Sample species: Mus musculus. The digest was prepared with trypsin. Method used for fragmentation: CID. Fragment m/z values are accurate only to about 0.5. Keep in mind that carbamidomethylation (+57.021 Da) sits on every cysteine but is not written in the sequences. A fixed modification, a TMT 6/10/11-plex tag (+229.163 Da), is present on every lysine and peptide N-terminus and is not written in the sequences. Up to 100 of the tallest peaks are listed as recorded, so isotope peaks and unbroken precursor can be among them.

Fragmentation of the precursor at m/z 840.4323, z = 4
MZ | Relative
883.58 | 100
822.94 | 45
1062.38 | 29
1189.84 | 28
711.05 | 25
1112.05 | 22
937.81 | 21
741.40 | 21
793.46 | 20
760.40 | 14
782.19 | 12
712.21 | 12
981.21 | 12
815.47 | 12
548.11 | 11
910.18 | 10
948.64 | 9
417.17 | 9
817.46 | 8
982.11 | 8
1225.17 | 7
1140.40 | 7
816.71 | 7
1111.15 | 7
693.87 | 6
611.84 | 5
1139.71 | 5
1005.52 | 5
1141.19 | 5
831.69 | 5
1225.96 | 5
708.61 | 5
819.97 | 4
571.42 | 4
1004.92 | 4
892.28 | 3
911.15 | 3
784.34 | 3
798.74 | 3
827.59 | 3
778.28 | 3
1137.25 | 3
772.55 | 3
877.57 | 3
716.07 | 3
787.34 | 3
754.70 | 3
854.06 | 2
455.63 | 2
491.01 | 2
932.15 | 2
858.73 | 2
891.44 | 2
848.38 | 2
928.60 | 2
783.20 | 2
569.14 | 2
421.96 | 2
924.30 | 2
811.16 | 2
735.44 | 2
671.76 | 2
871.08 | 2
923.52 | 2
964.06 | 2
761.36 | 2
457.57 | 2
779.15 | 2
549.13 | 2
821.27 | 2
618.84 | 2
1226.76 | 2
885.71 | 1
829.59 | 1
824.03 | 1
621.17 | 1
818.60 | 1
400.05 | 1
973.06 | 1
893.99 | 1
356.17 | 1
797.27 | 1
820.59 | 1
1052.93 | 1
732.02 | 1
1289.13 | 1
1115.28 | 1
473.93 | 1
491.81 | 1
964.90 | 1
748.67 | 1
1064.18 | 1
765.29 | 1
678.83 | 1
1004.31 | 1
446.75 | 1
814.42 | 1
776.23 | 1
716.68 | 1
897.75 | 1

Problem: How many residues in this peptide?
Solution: Peptide length = 29 residues.

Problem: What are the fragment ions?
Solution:
417.17 → y3
548.11 → y4
711.05 → y5
782.19 → y6
910.18 → y7
455.63 → y7^2
981.21 → y8
491.01 → y8^2
1137.25 → y10
822.94 → b14^2
948.64 → b16^2
1004.92 → b17^2
1112.05 → b19^2
1189.84 → b21^2
1225.17 → b22^2
883.58 → b24^3
1062.38 → y9-H2O or b18^2
549.13 → y4+i
712.21 → y5+i
783.20 → y6+i
911.15 → y7+i
982.11 → y8+i

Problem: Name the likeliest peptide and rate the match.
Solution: EAIAAATCLTEALVDHLNVGVAQAYMNQR (secure, 99%)

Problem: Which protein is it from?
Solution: Biogenesis of lysosome-related organelles complex 1 subunit 1 (Bloc1s1, O55102), residues 26 to 54.

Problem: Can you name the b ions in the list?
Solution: b14, b16, b17, b19, b21, b22 and b24.

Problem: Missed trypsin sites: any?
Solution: Missed sites: 0.

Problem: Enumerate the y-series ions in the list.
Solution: y3, y4, y5, y6, y7, y8 and y10.